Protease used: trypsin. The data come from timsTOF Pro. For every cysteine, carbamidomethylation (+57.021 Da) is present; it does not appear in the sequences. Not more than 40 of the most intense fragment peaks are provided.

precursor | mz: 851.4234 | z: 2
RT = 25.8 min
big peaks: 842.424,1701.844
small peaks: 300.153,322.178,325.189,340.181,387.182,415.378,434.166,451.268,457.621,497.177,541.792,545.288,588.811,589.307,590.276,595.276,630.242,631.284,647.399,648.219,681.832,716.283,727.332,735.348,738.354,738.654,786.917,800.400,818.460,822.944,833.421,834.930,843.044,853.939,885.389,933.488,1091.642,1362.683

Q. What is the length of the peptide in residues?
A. Its length is 15 residues.

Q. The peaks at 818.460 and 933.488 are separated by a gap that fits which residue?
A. The residue matching the gap of 115.028 is aspartate (D), residue mass 115.027.

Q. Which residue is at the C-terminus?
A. That is arginine (R).

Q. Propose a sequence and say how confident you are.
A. EPLGEDKDGNPVYLR (confidence 0.99)

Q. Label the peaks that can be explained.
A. 842.424 p-H2O++ | 786.917 y14++ | 933.488 y8 | 818.460 y7 | 681.832 y12++ | 647.399 y5 | 340.181 b3 | 322.178 b3-H2O | 1362.683 y12 | 588.811 y10++ | 451.268 y3

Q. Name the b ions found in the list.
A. b3.

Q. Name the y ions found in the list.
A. y3, y5, y7, y8, y10, y12 and y14.

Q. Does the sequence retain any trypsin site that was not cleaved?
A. 1 (after K7).